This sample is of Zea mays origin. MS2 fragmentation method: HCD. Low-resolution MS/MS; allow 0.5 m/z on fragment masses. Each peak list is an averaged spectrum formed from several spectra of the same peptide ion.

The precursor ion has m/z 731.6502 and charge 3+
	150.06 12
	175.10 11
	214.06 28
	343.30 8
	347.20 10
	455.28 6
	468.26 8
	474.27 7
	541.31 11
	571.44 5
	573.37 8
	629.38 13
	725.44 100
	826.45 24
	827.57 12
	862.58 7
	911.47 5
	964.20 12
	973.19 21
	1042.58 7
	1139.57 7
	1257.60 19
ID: TM[Oxidation]GSESVDLTDNTTPSHGN[Deamidated]GR (0.90)
Modifications: oxidation on M2 and deamidation on N19 | Molecular formula: C85H137N27O39S | Calculated mass: 2191.9288 Da | Matched intensity: 72% | Backbone bonds with an ion: 7 of 20 | Stretches of unproven order: T1-M2, G3-L9, T10-T13, P15-S16, H17-G18, N19-G20
Matched peaks: 725.44 y7, 826.45 y8, 973.19 y19++, 1257.60 y12, 629.38 y12++, 964.20 y19-H2O++, 827.57 y8 iso1, 175.10 y1, 541.31 y5, 347.20 y3, 1139.57 y11-NH3, 455.28 y9-H2O++